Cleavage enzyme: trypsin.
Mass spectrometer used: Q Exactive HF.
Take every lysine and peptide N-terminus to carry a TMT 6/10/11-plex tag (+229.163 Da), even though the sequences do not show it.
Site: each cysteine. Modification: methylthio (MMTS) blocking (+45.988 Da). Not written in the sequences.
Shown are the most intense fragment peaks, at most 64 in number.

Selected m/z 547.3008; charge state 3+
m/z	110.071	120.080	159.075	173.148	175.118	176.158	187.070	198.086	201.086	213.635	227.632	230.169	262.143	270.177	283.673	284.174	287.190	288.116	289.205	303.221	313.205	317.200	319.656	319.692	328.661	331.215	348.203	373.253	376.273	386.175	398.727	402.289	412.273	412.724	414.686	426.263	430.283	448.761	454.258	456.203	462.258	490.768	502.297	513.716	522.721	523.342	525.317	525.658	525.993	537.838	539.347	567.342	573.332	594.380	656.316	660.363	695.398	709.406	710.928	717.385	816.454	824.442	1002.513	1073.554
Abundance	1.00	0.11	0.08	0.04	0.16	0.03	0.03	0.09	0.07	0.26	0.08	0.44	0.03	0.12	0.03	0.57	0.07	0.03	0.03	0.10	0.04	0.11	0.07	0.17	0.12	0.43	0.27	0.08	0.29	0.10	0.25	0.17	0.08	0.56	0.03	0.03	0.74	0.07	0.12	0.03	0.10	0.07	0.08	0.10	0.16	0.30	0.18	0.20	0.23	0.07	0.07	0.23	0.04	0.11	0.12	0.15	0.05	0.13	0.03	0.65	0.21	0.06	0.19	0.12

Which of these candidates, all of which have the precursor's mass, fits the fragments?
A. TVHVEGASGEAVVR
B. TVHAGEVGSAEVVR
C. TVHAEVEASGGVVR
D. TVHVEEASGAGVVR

TVHAGEVGSAEVVR (B). Matched b and y ions per candidate: 10 for A, 20 for B, 9 for C and 7 for D.

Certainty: very high, 99%
Fragment assignments: 175.118 y1 +R; 373.253 y3 +VV; 502.297 y4 +E; 573.332 y5 +A; 660.363 y6 +S; 717.385 y7 +G; 816.454 y8 +V; 1002.513 y10 +GE; 1073.554 y11 +A; 331.215 b1 +T; 430.283 b2 +V; 567.342 b3 +H; 284.174 b3²⁺; 319.692 b4²⁺ +A; 695.398 b5 +G; 348.203 b5²⁺; 824.442 b6 +E; 412.724 b6²⁺; 462.258 b7²⁺ +V; 490.768 b8²⁺ +G; 412.273 b2-H2O; 303.221 a1; 402.289 a2; 539.347 a3; 159.075 int. SA; 187.070 int. GE; 201.086 int. AE; 288.116 int. SAE; 110.071 imm(H); 230.169 tag ion